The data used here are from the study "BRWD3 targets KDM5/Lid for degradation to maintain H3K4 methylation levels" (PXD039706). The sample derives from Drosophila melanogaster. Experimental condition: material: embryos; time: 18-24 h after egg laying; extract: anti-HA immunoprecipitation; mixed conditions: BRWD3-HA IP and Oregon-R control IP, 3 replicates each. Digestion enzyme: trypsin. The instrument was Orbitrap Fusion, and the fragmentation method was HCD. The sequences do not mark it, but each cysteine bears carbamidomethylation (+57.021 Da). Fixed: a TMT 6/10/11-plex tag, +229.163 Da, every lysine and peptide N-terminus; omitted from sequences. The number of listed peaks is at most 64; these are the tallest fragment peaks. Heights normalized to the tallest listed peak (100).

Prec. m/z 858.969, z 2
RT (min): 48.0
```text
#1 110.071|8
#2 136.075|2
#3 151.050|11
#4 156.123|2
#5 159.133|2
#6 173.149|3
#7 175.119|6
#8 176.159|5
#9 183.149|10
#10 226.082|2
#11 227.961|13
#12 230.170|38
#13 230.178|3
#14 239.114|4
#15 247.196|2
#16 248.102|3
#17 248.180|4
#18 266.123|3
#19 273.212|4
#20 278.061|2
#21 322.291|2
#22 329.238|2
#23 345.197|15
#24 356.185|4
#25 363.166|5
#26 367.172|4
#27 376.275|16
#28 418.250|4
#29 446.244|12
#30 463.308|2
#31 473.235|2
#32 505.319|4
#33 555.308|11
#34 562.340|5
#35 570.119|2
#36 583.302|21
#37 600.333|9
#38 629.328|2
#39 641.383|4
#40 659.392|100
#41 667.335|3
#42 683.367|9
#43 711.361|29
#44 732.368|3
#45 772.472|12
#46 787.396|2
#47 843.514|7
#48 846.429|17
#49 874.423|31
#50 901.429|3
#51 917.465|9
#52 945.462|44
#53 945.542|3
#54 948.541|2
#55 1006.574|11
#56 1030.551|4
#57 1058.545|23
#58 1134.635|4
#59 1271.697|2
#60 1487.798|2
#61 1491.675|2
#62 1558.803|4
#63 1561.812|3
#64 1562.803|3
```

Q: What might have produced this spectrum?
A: {"DTHQYAIPGEK": "secure"}

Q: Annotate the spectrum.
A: {"376.275": "y1 +K", "505.319": "y2 +E", "562.340": "y3 +G", "659.392": "y4 +P", "772.472": "y5 +I", "843.514": "y6 +A", "1006.574": "y7 +Y", "1134.635": "y8 +Q", "1271.697": "y9 +H", "345.197": "b1 +D", "446.244": "b2 +T", "583.302": "b3 +H", "711.361": "b4 +Q", "874.423": "b5 +Y", "945.462": "b6 +A", "473.235": "b6++", "1058.545": "b7 +I", "641.383": "y4-H2O", "418.250": "a2", "555.308": "a3", "683.367": "a4", "846.429": "a5", "917.465": "a6", "1030.551": "a7", "239.114": "int(TH)", "266.123": "int(HQ)", "363.166": "int(QYA)", "367.172": "int(THQ)", "110.071": "immonium H", "136.075": "immonium Y", "230.170": "intact tag"}